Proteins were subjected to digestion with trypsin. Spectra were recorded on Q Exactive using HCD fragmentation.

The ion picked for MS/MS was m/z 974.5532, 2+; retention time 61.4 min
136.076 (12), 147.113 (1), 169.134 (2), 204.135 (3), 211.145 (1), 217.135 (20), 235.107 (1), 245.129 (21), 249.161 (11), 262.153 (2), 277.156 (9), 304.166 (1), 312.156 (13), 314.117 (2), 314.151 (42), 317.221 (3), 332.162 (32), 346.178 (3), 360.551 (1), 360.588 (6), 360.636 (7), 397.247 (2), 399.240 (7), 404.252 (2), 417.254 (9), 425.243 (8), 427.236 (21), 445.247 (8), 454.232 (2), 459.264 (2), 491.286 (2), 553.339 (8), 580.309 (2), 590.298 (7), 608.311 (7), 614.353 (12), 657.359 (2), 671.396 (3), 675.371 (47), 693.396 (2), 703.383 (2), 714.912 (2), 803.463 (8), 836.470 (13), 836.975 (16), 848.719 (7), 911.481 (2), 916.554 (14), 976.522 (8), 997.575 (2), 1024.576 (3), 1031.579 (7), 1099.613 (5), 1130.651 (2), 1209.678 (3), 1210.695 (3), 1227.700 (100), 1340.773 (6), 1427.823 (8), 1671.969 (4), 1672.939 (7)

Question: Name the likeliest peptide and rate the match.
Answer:
- YLPFSIPVDLKPSSSLGK - firm

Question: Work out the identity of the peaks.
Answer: 136.076 = imm Y; 147.113 = y1; 204.135 = y2; 211.145 = int. LP; 217.135 = int. PF-CO; 235.107 = int. FS; 245.129 = int. PF; 249.161 = a2; 277.156 = b2; 312.156 = int. PVD; 314.151 = int. PFS-H2O; 317.221 = y3; 332.162 = int. PFS; 397.247 = int. SIPV; 404.252 = y4; 425.243 = int. IPVD; 445.247 = int. LPFS; 491.286 = y5; 553.339 = int. PVDLK; 590.298 = b5-H2O; 608.311 = b5; 614.353 = y12^2; 657.359 = y7-H2O; 675.371 = y7; 703.383 = b6-H2O; 803.463 = y8; 836.470 = y16^2; 836.975 = y16^2+i; 916.554 = y9; 1031.579 = y10; 1130.651 = y11; 1209.678 = y12-H2O; 1227.700 = y12; 1340.773 = y13; 1427.823 = y14